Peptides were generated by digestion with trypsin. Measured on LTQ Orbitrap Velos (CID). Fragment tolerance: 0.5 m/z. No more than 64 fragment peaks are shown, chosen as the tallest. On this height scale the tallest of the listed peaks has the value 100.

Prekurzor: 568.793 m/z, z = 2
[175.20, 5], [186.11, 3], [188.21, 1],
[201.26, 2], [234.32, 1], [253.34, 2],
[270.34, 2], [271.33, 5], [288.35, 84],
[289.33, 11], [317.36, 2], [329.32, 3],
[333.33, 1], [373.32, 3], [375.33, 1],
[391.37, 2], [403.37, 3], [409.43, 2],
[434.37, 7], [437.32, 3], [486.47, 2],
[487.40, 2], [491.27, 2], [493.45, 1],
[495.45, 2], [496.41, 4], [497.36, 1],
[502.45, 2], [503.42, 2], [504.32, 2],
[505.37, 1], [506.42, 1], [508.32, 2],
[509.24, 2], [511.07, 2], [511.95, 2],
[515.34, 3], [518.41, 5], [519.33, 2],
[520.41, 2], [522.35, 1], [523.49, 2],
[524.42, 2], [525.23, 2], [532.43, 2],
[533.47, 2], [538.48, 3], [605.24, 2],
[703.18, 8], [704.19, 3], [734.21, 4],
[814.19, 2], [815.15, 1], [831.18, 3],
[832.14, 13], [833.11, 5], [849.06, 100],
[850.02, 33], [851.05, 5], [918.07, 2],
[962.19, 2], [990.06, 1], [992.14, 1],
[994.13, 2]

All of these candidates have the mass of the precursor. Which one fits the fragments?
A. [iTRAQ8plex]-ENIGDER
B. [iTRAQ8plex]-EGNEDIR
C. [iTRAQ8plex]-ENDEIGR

B - [iTRAQ8plex]-EGNEDIR. Matched b and y ions: 5 for A, 11 for B and 4 for C.

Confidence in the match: near certain, 99%
Identified fragments: 175.20 (y1), 271.33 (y2-NH3), 288.35 (y2), 403.37 (y3), 434.37 (b1), 515.34 (y4-NH3), 532.43 (y4), 605.24 (b3), 832.14 (b5-NH3), 833.11 (b5-NH3 isotope)